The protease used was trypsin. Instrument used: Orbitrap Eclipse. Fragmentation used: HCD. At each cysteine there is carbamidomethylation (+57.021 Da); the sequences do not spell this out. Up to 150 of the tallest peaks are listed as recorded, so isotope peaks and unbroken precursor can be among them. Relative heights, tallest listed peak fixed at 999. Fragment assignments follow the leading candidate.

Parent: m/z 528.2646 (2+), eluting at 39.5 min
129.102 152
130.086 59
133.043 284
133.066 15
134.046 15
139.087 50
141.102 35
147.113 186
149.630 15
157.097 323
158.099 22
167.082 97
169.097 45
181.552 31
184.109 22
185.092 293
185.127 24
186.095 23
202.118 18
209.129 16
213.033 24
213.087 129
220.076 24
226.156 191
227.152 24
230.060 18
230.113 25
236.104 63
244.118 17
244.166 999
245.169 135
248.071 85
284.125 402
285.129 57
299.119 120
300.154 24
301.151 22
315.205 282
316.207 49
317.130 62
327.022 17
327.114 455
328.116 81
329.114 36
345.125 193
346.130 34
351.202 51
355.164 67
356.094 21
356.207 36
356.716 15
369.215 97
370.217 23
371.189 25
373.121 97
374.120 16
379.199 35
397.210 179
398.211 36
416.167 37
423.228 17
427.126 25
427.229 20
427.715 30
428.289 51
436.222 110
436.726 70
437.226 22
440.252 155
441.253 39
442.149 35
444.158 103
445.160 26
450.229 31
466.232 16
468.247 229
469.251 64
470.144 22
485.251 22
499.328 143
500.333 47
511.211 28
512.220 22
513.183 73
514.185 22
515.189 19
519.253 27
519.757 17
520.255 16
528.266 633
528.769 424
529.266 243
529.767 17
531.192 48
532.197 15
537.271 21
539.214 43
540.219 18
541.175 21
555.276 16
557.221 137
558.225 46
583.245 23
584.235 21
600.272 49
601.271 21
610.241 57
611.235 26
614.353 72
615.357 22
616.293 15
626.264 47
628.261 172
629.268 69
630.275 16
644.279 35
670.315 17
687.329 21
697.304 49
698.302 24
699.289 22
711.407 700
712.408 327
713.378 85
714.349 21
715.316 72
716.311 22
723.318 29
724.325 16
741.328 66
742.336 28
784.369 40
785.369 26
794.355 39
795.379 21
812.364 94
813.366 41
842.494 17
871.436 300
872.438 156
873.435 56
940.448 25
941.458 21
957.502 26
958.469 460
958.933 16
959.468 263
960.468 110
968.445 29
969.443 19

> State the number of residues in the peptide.
Peptide length = 10 residues.

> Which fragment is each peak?
147.113 [y1] | 244.166 [y2] | 315.205 [y3] | 428.289 [y4] | 499.328 [y5] | 614.353 [y6] | 711.407 [y7] | 356.207 [y7^2] | 871.436 [y8] | 436.222 [y8^2] | 958.469 [y9] | 185.092 [b2] | 345.125 [b3] | 741.328 [b7] | 812.364 [b8] | 129.102 [y1-18] | 130.086 [y1-17] | 226.156 [y2-18] | 167.082 [b2-18] | 327.114 [b3-18] | 723.318 [b7-18] | 794.355 [b8-18] | 157.097 [a2] | 317.130 [a3] | 784.369 [a8] | 528.266 [prec^2] | 141.102 [int AP-28] | 169.097 [int AP] | 185.127 [int AL] | 213.087 [int PD] | 220.076 [int SC-28] | 230.060 [int SC-18] | 248.071 [int SC] | 284.125 [int PDA] | 373.121 [int CPD] | 397.210 [int PDAL] | 444.158 [int CPDA] | 468.247 [int PDALA] | 133.043 [immonium C(cam)] | 134.046 [immonium C(cam) iso1] | 158.099 [a2 iso1] | 186.095 [b2 iso1] | 245.169 [y2 iso1] | 285.129 [int PDA iso1] | 316.207 [y3 iso1] | 328.116 [b3-18 iso1] | 346.130 [b3 iso1] | 398.211 [int PDAL iso1] | 436.726 [y8^2 iso1] | 437.226 [y8^2 iso2] | 445.160 [int CPDA iso1] | 469.251 [int PDALA iso1] | 500.333 [y5 iso1] | 528.769 [prec^2 iso1] | 529.266 [prec^2 iso2] | 529.767 [prec^2 iso3] | 615.357 [y6 iso1] | 712.408 [y7 iso1] | 724.325 [b7-18 iso1] | 742.336 [b7 iso1] | 785.369 [a8 iso1] | 813.366 [b8 iso1] | 872.438 [y8 iso1] | 873.435 [y8 iso2] | 959.468 [y9 iso1] | 960.468 [y9 iso2]

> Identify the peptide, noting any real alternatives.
{"PSCPDALAPK": 0.99}

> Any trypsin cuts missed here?
There are none.

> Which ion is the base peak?
That's y2 at m/z 244.166, in other words the last 2 residues (PK), charge 1+.